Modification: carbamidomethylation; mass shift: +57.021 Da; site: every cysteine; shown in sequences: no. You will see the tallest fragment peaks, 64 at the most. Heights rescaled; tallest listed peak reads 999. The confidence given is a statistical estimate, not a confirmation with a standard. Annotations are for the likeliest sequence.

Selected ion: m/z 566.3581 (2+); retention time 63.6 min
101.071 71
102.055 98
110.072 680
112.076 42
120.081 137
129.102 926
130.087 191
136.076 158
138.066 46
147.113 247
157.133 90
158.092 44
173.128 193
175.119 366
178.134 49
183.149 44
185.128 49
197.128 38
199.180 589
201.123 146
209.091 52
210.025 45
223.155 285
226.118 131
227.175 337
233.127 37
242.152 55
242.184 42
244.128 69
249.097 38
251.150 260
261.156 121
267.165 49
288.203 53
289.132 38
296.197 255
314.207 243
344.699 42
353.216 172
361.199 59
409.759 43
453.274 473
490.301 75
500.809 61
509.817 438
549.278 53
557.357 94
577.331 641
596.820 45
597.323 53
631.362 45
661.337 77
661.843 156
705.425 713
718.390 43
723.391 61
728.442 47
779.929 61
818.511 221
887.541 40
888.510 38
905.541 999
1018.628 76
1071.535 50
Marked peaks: {"y1 +R": 175.119, "y2 +L": 288.203, "y4 +TT": 490.301, "y5 +S": 577.331, "y6 +K": 705.425, "y6++": 353.216, "y7 +I": 818.511, "y7++": 409.759, "y8 +S": 905.541, "y8++": 453.274, "y9 +L": 1018.628, "y9++": 509.817, "b2 +IL": 227.175, "b3 +S": 314.207, "y1-NH3": 158.092, "y6-NH3++": 344.699, "y8-NH3": 888.510, "y9-H2O++": 500.809, "b3-H2O": 296.197, "a2": 199.180, "precursor-H2O++": 557.357, "int. LS-CO": 173.128, "int. LS": 201.123}
First choice: ILSIKSTTLR
Reliability: 99%
PTMs: none | Elemental formula: C50H94N14O15 | Theoretical neutral mass: 1130.7023 Da | Precursor error: -0.6 ppm | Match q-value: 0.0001 | Taxon: Mus musculus | Precursor neutral mass: 1130.702 Da

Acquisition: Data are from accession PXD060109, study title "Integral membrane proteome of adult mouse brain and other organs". Organism: Mus musculus. Proteolytic enzyme: trypsin.